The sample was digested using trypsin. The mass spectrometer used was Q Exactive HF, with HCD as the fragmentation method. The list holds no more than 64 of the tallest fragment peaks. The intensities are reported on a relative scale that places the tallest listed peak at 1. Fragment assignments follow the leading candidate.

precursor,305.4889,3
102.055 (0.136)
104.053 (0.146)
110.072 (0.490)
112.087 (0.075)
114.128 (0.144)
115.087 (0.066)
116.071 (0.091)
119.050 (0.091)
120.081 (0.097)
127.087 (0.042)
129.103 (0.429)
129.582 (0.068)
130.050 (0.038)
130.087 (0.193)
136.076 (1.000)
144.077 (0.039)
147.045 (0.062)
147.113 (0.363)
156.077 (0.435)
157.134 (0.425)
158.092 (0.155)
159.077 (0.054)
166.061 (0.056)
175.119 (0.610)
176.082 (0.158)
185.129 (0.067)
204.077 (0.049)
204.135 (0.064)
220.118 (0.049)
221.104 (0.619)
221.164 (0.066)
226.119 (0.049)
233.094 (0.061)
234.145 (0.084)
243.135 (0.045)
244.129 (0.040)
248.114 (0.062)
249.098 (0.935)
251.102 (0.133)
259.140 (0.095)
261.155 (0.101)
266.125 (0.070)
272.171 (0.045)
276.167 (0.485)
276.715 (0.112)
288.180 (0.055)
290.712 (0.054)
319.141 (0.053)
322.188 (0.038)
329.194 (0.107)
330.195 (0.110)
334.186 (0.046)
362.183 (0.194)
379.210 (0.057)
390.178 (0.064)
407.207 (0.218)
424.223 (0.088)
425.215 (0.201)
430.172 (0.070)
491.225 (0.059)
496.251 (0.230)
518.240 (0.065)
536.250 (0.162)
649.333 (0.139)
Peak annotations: 102.06 imm(E), 104.05 imm(M), 110.07 imm(H), 112.09 imm(R-NH3), 129.58 y2-H2O^2, 158.09 y1-NH3, 175.12 y1, 248.11 b2-H2O, 249.10 b2-NH3, 259.14 y2-NH3, 266.13 b2, 276.17 y2, 362.18 b3-NH3, 379.21 b3, 390.18 y3-NH3, 407.21 y3, 491.23 b4-NH3, 518.24 y4-H2O, 536.25 y4, 649.33 y5
Matches:
1. QHLEMTR - 99%
Share of listed intensity explained: 40% | Bonds covered: 5 of 6 | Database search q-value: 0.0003